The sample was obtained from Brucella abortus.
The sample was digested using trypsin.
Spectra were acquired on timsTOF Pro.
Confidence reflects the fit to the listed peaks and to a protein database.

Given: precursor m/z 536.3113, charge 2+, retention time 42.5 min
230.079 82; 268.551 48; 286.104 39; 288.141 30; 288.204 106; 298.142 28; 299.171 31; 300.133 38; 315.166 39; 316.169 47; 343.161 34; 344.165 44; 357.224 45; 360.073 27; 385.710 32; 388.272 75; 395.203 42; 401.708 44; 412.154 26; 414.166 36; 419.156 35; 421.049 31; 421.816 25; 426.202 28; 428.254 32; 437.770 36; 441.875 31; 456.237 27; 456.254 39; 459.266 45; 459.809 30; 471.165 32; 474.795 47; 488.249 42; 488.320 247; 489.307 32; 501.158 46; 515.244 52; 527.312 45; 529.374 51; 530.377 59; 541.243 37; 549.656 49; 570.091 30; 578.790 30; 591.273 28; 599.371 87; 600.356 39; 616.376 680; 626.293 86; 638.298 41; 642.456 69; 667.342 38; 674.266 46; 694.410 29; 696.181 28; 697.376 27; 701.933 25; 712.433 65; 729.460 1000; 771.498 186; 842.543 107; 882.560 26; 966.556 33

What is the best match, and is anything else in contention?
- N[Deamidated]GGILQTVLR, 95%

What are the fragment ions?
y2	288.20
y4	488.32
y5	616.38
y6	729.46
y7	842.54
b3	230.08
b4	343.16
b5	456.25
y6-NH3	712.43
b7-H2O	667.34
a4	315.17
a5	428.25
precursor-H2O(2+)	527.31

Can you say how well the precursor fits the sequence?
Calc. m/z 536.3115, error -0.3 ppm.

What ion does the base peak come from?
m/z 729.460: y6, the last 6 residues (LQTVLR), charge 1+.